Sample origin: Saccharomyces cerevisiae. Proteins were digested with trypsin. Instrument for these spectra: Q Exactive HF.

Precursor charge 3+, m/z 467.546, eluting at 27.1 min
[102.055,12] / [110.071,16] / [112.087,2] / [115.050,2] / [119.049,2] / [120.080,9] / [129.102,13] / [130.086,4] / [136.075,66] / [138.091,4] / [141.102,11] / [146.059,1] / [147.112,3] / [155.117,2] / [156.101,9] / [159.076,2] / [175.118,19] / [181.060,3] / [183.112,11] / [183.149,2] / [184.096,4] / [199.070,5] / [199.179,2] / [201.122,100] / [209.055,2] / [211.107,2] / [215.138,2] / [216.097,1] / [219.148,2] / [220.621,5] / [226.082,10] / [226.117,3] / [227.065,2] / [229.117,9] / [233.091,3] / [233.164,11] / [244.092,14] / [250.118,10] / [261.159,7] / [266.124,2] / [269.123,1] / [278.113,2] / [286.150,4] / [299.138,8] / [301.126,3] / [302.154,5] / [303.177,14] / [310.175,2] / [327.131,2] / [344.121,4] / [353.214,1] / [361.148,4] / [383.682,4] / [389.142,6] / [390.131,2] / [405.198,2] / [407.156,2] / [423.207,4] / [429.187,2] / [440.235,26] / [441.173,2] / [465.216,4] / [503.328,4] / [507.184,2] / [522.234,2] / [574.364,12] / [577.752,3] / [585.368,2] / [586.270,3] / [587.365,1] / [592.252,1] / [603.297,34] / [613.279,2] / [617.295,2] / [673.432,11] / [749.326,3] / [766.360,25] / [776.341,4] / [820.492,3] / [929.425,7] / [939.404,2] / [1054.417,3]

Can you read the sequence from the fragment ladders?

The neutral mass of the precursor (m/z 467.546, 3+) is 1399.616 Da.

Stepping through the y ions from the C-terminus, beginning from water plus a proton (19.018):
y1 175.118: +156.100 = R
y2 303.177: +128.059 = Q
y3 440.235: +137.058 = H
y4 603.297: +163.062 = Y
y5 766.360: +163.063 = Y
y6 929.425: +163.065 = Y
From the end of the y ladder to the whole peptide (MH+): 471.20 = an open gap

Reading, N- to C-terminus: [471.20]YYYHQR (unresolved stretches are given as masses).

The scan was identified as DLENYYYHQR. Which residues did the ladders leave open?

DLEN accounts for the 471.20 gap (calc. 471.197).
Its calculated mass is 1399.616 Da, and the precursor gives 1399.616.

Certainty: very high
Ion assignments: 102.06 -> immonium E | 110.07 -> immonium H | 112.09 -> immonium R-NH3 | 136.08 -> immonium Y | 175.12 -> y1 | 201.12 -> a2 | 211.11 -> b2-H2O | 216.10 -> int(EN-CO) | 220.62 -> y3++ | 226.08 -> int(EN-H2O) | 229.12 -> b2 | 244.09 -> int(EN) | 250.12 -> int(NY-CO) | 266.12 -> int(HQ) | 278.11 -> int(NY) | 286.15 -> y2-NH3 | 299.14 -> int(YY-CO) | 301.13 -> int(YH) | 302.15 -> y4++ | 303.18 -> y2 | 327.13 -> int(YY) | 383.68 -> y5++ | 389.14 -> int(ENY-H2O) | 407.16 -> int(ENY) | 423.21 -> y3-NH3 | 429.19 -> int(YHQ) | 440.24 -> y3 | 441.17 -> int(NYY) | 465.22 -> y6++ | 522.23 -> y7++ | 577.75 -> y8-H2O++ | 586.27 -> y4-NH3 | 592.25 -> int(YYHQ) | 603.30 -> y4 | 749.33 -> y5-NH3 | 766.36 -> y5 | 929.43 -> y6